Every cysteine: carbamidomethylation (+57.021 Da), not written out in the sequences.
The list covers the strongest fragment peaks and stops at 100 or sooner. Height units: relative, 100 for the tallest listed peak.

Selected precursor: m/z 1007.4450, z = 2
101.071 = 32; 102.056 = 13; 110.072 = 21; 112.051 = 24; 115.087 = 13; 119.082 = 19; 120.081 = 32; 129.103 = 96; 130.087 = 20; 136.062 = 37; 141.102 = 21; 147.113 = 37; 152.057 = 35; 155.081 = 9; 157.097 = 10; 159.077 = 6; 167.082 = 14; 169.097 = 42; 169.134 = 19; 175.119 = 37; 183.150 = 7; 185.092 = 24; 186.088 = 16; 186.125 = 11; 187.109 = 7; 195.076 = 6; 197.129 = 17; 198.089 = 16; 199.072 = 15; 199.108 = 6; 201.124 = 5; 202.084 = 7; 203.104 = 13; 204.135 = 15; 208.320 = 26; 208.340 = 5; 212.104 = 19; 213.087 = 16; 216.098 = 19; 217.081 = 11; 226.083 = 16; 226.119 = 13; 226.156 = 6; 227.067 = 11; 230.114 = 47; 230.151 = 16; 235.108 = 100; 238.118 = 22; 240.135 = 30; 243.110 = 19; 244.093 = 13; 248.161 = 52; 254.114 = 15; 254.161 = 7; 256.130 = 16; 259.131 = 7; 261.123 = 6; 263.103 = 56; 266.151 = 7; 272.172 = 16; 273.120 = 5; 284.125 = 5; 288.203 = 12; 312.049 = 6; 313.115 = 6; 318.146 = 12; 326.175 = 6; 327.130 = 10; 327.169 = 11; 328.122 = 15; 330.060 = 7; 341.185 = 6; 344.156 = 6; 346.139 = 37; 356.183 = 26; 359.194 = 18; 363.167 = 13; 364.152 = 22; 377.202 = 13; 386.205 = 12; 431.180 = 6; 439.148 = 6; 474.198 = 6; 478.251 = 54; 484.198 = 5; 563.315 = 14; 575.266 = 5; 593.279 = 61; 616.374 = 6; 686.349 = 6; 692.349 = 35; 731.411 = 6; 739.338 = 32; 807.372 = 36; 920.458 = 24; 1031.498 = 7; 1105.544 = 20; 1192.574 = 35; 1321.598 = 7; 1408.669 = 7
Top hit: DFTQNSESGQLDVDTETK (0.99)
Modified residues: none
Elemental formula: C82H128N22O37
Theoretical neutral mass: 2012.8811 Da
Precursor mass error: -2.8 ppm
Intensity explained: 45%
Bond coverage: 13 of 17
Source protein: Small ribosomal subunit protein eS17 (rps-17, P27770)
Neutral mass: 2012.875 Da
Termini: one end was not made by the enzyme
Residues the ladder does not order: D1-F2, Q4-S6, G9-Q10
Interpreted peaks: 147.11: y1, 248.16: y2, 377.20: y3, 478.25: y4, 593.28: y5, 692.35: y6, 807.37: y7, 920.46: y8, 1105.54: y10, 1192.57: y11, 1321.60: y12, 263.10: b2, 364.15: b3, 129.10: y1-H2O, 130.09: y1-NH3, 230.15: y2-H2O, 359.19: y3-H2O, 575.27: y5-H2O, 1031.50: y9-NH3, 346.14: b3-H2O, 474.20: b4-H2O, 235.11: a2, 273.12: SGQ internal, 344.16: TQN internal, 386.21: SGQL internal, 431.18: DVDT internal, 101.07: immonium Q, 102.06: immonium E, 120.08: immonium F

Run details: Origin (species): Neurospora crassa. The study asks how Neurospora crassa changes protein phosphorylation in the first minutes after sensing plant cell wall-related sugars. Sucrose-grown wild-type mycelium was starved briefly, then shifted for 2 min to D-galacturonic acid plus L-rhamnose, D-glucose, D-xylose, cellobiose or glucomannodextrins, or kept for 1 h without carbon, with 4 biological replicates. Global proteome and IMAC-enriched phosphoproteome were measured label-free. Digestion: trypsin. Instrument: Q Exactive.